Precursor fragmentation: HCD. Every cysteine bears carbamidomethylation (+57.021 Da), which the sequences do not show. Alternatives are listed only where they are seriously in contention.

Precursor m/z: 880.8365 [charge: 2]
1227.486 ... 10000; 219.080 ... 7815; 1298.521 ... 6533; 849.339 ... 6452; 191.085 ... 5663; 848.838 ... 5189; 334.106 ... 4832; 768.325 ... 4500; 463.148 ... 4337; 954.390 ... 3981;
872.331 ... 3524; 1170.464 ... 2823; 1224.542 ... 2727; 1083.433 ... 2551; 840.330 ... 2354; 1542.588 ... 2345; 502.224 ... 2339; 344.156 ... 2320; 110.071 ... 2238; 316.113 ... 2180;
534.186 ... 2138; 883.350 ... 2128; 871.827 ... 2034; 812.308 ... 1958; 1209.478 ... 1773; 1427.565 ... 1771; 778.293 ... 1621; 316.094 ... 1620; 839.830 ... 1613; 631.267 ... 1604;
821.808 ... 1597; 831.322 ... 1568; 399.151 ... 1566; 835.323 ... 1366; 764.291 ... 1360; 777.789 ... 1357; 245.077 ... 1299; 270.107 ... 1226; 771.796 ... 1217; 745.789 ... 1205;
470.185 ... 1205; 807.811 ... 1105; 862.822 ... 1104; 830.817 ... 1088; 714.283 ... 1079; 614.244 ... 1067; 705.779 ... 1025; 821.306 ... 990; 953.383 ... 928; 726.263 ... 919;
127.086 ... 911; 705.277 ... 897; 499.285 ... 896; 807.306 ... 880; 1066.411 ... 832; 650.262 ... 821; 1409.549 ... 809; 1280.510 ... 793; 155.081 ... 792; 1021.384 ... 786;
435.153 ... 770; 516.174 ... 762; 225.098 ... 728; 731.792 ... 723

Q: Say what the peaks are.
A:
  344.156 y3 +HST
  502.224 y5 +GT
  631.267 y6 +E
  768.325 y7 +H
  883.350 y8 +D
  954.390 y9 +A
  1083.433 y10 +E
  1170.464 y11 +S
  1227.486 y12 +G
  614.244 y12++
  1298.521 y13 +A
  1427.565 y14 +E
  714.283 y14++
  1542.588 y15 +D
  771.796 y15++
  219.080 b2 +M[Oxidation]A
  334.106 b3 +D
  463.148 b4 +E
  534.186 b5 +A
  777.789 b15++
  821.306 b16++ +S
  1209.478 y12-H2O
  1280.510 y13-H2O
  1409.549 y14-H2O
  705.277 y14-H2O++
  155.081 b2-CH4SO
  270.107 b3-CH4SO
  316.094 b3-H2O
  399.151 b4-CH4SO
  470.185 b5-CH4SO
  516.174 b5-H2O
  1066.411 b11-CH4SO
  812.308 b16-H2O++
  191.085 a2
  435.153 a4
  848.838 p-CH4SO++
  871.827 p-H2O++
  225.098 int HS
  245.077 int DE
  316.113 int ADE
  110.071 Imm-H
  705.779 y14-H2O++ M+1
  778.293 b15++ M+1
  821.808 b16++ M+1
  849.339 p-CH4SO++ M+1
  872.331 p-H2O++ M+1

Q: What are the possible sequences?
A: M[Oxidation]ADEAGSEADHEGTHST (0.99)

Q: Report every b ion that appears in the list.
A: b2, b3, b4, b5, b15 and b16.

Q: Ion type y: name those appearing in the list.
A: y3, y5, y6, y7, y8, y9, y10, y11, y12, y13, y14 and y15.